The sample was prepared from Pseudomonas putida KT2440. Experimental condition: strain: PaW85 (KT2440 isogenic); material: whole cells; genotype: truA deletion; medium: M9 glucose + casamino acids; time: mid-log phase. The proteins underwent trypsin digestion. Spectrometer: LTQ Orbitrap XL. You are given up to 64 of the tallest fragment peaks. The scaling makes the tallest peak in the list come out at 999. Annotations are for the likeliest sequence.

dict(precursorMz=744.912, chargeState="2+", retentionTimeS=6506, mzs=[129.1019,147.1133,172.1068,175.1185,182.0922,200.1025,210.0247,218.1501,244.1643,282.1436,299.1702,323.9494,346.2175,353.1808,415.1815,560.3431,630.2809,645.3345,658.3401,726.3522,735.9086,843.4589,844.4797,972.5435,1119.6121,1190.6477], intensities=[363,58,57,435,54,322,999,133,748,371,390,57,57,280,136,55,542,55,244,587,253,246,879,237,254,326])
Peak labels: 129.1019 = y1-H2O, 147.1133 = y1, 172.1068 = a2, 182.0922 = b2-H2O, 200.1025 = b2, 218.1501 = y2, 282.1436 = b3-NH3, 299.1702 = b3, 353.1808 = b4-NH3, 560.3431 = y6, 645.3345 = b6, 735.9086 = parent-H2O^2, 844.4797 = y9, 972.5435 = y10, 1119.6121 = y11, 1190.6477 = y12
First choice: QAVAFQGQVATAVAK (very strong, 99%)
Modified residues: none | Elemental formula: C66H109N19O20 | Theoretical neutral mass: 1487.8096 Da | Share of listed intensity explained: 50% | Bonds covered: 8 of 14 | Neutral mass: 1487.809 Da | Order not fixed by the main ion series: Q1-A2, G7-V9, A10-V13